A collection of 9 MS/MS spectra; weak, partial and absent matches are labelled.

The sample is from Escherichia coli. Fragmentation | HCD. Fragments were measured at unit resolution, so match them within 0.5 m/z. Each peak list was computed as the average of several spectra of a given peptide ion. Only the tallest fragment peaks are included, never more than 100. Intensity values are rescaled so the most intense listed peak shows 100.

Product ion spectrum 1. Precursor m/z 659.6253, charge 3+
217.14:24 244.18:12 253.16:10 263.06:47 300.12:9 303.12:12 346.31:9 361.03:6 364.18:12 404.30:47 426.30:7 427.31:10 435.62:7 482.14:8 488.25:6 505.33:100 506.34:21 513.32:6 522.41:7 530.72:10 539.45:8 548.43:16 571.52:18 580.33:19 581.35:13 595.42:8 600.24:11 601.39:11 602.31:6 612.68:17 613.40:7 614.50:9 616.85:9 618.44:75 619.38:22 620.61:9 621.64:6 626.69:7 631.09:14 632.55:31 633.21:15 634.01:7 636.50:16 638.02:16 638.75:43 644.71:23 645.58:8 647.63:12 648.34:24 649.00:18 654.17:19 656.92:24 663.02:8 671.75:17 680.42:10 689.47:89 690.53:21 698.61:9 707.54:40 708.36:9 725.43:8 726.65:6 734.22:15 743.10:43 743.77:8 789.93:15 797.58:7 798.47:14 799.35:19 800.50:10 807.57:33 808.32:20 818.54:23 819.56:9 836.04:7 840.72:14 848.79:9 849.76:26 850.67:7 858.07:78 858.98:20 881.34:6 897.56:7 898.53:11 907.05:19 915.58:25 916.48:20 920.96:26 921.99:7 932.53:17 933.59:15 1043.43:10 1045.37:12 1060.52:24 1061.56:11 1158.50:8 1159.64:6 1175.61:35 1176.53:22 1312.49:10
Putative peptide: M(+15.99)N(+0.98)TEATHDQNEALTTGAR
Match confidence: 99%
Share of listed intensity explained: 51%
Fragment annotation: y5 at 505.33 | y7 at 689.47 | y16^2 at 858.07 | y6 at 618.44 | y4 at 404.30 | b2 at 263.06 | y14^2 at 743.10 | y13^2 at 707.54 | y11 at 1175.61 | y15^2 at 807.57 | y17^2 at 915.58 | y12^2 at 656.92 | y10 at 1060.52 | b11^2 at 644.71 | y8 at 818.54 | y6 isotope at 619.38 | y11 isotope at 1176.53 | y5 isotope at 506.34 | y7 isotope at 690.53 | b10^2 at 580.33 | y9 at 932.53 | b3 at 364.18 | b9 at 1045.37 | y3 at 303.12 | y10 isotope at 1061.56 | y5^2 at 253.16 | b12^2 at 680.42 | y8 isotope at 819.56 | y5-NH3 at 488.25

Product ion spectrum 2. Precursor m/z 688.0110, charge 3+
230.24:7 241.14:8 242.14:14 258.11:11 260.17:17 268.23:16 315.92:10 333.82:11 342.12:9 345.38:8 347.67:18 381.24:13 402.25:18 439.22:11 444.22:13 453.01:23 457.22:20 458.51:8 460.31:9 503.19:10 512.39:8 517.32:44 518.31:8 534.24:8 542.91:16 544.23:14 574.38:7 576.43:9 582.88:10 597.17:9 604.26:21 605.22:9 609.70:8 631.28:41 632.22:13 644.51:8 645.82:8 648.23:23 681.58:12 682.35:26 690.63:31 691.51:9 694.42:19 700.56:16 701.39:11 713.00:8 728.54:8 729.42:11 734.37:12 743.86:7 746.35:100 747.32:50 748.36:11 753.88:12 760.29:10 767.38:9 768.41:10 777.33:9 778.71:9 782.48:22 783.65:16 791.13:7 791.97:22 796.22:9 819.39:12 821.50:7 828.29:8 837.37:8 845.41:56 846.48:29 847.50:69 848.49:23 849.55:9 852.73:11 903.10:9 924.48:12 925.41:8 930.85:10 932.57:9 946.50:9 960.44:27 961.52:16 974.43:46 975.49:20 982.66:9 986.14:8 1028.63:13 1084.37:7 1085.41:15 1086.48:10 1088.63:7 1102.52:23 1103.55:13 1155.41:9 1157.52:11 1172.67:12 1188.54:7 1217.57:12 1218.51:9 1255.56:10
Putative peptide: KVDYSTFL(+6.02)QEVN(+0.98)NDQVR
Match confidence: 70%
Alternative assignments: KVDYSTFL(+6.02)QEVNN(+0.98)DQVR, probability 30%
The fragments leave the site open.
Fragment annotation, taking the likeliest candidate: y6 at 746.35 | y7 at 845.41 | y6 isotope at 747.32 | y8 at 974.43 | y4 at 517.32 | y5 at 631.28 | y7 isotope at 846.48 | b8 at 960.44 | parent-H2O^3 at 682.35 | y9 at 1102.52 | y8 isotope at 975.49 | b6 at 694.42 | b6^2 at 347.67 | y3 at 402.25 | b8 isotope at 961.52 | y5 isotope at 632.22 | y9 isotope at 1103.55 | b10 at 1217.57 | b10 isotope at 1218.51 | y7-NH3 at 828.29 | y4 isotope at 518.31 | b9 at 1088.63

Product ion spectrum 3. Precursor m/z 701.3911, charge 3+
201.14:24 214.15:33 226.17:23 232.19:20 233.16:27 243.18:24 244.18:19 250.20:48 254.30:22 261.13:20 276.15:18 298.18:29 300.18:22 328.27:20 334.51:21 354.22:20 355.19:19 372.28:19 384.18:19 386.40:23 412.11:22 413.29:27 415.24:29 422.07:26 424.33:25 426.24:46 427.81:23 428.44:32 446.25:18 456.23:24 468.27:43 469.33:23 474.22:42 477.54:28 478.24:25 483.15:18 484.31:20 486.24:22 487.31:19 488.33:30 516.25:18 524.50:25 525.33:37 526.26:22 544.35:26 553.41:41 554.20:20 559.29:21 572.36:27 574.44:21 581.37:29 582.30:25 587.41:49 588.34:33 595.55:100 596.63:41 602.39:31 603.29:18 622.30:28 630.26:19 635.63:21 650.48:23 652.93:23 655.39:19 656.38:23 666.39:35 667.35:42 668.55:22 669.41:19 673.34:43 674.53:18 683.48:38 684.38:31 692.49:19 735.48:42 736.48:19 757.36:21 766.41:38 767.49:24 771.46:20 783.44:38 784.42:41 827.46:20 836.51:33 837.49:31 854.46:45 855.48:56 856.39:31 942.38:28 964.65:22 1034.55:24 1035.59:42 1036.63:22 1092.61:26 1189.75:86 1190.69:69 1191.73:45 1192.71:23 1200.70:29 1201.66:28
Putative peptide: QIPAEQVFPGAQGLLEGL(+6.02)TK
Match confidence: 99%
Share of listed intensity explained: 24%
Fragment annotation: y12^2 at 595.55 | y12 at 1189.75 | y12 isotope at 1190.69 | y10 at 1035.59 | b6 at 667.35 | y5 at 553.41 | b7 at 766.41 | b10-H2O^2 at 525.33 | y6 at 666.39 | y8 at 836.51 | a2 at 214.15 | y11 at 1092.61 | y4 at 424.33 | b7 isotope at 767.49 | y10 isotope at 1036.63 | b6 isotope at 668.55 | y9 at 964.65

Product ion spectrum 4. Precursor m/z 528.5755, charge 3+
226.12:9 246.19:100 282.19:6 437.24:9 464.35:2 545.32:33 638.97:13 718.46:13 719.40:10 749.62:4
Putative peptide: NEM(+15.99)DDPALHIADAR
Match confidence: 60%
Fragment annotation: y2 at 246.19 | y5 at 545.32 | b6 at 718.46 | b2-H2O at 226.12

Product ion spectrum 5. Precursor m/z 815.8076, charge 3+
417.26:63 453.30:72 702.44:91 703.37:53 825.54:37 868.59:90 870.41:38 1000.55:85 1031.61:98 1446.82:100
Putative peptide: AIKPL(+6.02)IEDIPAFTYDLPLL(+6.02)YK
Match confidence: 60%
Fragment annotation: y12 at 1446.82 | b8-H2O at 868.59 | b18-H2O^2 or b18-NH3^2 at 1000.55

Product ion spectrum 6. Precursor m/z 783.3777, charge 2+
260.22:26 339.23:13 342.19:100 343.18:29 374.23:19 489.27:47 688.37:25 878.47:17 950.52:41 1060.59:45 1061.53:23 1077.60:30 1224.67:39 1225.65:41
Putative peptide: DPEFQAQFN(+0.98)DLLK
Match confidence: 90%
Share of listed intensity explained: 67%
Fragment annotation: b3 at 342.19 | b4 at 489.27 | y9-NH3 or b9-H2O at 1060.59 | y10 at 1224.67 | y9 at 1077.60 | y2 at 260.22 | b6 at 688.37 | y7 at 878.47

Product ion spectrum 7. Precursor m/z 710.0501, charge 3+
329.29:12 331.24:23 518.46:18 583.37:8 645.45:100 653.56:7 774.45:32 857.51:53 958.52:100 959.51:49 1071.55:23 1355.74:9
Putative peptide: KTAGVLGDDLSLNAQQVSGVR
Match confidence: 90%
Share of listed intensity explained: 82%
Fragment annotation: y9 at 958.52 | y6 at 645.45 | b9 at 857.51 | y9 isotope at 959.51 | y3 at 331.24 | y10 at 1071.55 | b14 at 1355.74

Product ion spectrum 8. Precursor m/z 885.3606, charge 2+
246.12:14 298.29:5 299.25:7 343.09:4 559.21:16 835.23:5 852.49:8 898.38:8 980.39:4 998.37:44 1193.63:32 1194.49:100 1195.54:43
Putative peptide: GMGESNPVTGNTC(+45.99)DN(+0.98)VK
Match confidence: 40%
Alternative assignments: GMGESNPVTGN(+0.98)TC(+45.99)DNVK, probability 20%
The fragments leave the site open.
Fragment annotation, taking the likeliest candidate: y11 at 1194.49 | y9 at 998.37 | y11 isotope at 1195.54 | b6-NH3 at 559.21 | y2 or b3 at 246.12 | y9-H2O at 980.39 | y3-H2O at 343.09

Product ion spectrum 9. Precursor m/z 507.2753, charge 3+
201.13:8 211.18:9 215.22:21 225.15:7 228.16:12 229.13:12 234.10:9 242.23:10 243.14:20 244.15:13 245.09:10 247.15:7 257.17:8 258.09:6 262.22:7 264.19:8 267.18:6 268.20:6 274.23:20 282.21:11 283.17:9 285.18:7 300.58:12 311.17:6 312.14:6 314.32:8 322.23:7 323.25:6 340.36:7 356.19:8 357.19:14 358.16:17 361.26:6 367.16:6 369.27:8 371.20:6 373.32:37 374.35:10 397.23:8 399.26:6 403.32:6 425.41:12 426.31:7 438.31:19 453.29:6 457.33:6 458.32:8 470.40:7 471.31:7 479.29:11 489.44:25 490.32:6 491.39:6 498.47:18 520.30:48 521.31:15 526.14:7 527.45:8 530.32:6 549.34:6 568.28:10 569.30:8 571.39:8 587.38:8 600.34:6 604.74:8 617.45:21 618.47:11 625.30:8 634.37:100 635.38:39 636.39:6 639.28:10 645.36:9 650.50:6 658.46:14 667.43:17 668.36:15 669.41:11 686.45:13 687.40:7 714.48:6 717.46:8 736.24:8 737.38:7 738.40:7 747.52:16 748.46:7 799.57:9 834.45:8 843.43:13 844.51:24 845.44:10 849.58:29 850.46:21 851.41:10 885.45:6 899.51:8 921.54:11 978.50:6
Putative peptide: LN(+0.98)ELGASSINFVVR
Match confidence: 60%
Alternative assignments: LNELGASSIN(+0.98)FVVR, probability 40%
The fragments leave the site open.
Fragment annotation, taking the likeliest candidate: y5 at 634.37 | y4 at 520.30 | y5 isotope at 635.38 | y3 at 373.32 | y2 at 274.23 | b3 at 358.16 | y6 at 747.52 | y4 isotope at 521.31 | b7 at 686.45 | y8 at 921.54 | y3 isotope at 374.35 | b2-H2O at 211.18 | y2-NH3 at 257.17 | y7 at 834.45 | a2 at 201.13 | y6 isotope at 748.46 | b7 isotope at 687.40 | b4 at 471.31 | b4-H2O at 453.29